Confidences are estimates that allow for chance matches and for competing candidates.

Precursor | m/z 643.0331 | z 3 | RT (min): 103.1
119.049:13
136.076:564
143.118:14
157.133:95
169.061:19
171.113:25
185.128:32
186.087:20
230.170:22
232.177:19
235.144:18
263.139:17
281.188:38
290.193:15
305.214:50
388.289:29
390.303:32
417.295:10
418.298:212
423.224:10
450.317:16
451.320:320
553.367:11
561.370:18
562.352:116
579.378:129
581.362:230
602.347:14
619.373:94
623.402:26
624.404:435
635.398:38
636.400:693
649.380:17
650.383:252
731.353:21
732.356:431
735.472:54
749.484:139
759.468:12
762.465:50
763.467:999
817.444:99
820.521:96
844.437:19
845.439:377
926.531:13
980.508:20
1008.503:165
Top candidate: [+304.2071]-LYC[+47.9847]IYVAIGQK[+304.2071] (prob. 0.90)
Mods: a TMTpro tag on the N-terminus, trioxidation on C3 and a TMTpro tag on K11 | Molecular formula: C76[13C]14H145N15[15N]4O24S | Theoretical neutral mass: 1926.0782 Da | Measured neutral mass: 1926.077 Da
Matched peaks: 636.400 y3, 136.076 Y immonium, 732.356 b3, 845.439 b4, 451.320 y1, 581.362 b2, 418.298 b1, 1008.503 b5, 749.484 y4, 579.378 y2, 562.352 y2-17, 817.444 a4, 820.521 y5, 157.133 AI-28 internal, 619.373 y3-17, 305.214 whole tag, 185.128 AI internal, 390.303 a1, 171.113 VA internal, 186.087 GQ internal, 980.508 a5, 561.370 y2-18, 235.144 YV-28 internal, 263.139 YV internal, 290.193 y2^2, 143.118 VA-28 internal, 553.367 a2

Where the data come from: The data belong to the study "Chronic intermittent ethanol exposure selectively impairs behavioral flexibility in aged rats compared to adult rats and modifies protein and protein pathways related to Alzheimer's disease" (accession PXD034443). Organism: Rattus norvegicus. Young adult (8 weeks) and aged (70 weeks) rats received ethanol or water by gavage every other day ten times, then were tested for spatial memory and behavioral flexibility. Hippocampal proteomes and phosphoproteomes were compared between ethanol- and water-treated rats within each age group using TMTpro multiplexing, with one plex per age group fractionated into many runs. Sample conditions: material: hippocampus; time: aged (70 weeks old at start); tmt mix: ethanol gavage and water gavage rats; fraction: 20. The digesting enzyme was trypsin. Data were collected on Q Exactive HF.